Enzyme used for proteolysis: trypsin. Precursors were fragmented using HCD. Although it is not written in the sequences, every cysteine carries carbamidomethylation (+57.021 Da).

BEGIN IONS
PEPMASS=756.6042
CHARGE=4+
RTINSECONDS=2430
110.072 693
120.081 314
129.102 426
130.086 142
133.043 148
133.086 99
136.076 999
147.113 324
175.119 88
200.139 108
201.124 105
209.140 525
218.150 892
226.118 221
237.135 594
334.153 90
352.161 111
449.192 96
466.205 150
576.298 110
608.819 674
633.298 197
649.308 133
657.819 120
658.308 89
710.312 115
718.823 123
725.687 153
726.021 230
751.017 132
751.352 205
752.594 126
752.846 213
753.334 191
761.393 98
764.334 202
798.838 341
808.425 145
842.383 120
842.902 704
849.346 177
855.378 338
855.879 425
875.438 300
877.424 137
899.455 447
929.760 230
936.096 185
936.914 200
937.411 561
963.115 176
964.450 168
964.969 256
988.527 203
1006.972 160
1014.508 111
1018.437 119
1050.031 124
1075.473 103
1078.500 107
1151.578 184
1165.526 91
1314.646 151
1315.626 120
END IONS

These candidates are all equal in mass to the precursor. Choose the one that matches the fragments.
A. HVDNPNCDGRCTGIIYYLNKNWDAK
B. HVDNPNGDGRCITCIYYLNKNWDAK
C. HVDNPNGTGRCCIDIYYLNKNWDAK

Answer: B

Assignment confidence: 0.99
Fragment annotation: y(1) = 147.113; y(2) = 218.150; y(5) = 633.298; y(6) = 761.393; y(7) = 875.438; y(8) = 988.527; y(9) = 1151.578; y(9)²⁺ = 576.298; y(10) = 1314.646; y(10)²⁺ = 657.819; y(17)³⁺ = 725.687; y(23)³⁺ = 929.760; b(2) = 237.135; b(3) = 352.161; b(4) = 466.205; b(8) = 849.346; b(13)²⁺ = 718.823; b(14)²⁺ = 798.838; b(15)²⁺ = 855.378; b(16)²⁺ = 936.914; b(17)²⁺ = 1018.437; b(23)³⁺ = 936.096; y(1)-H2O = 129.102; y(1)-NH3 = 130.086; y(2)-H2O = 200.139; y(2)-NH3 = 201.124; y(10)-NH3²⁺ = 649.308; y(19)-NH3²⁺ = 1165.526; b(3)-H2O = 334.153; b(13)-NH3²⁺ = 710.312; a(2) = 209.140; Imm-H = 110.072; Imm-C(cam) = 133.043; Imm-Y = 136.076; y(17)³⁺ iso1 = 726.021; b(15)²⁺ iso1 = 855.879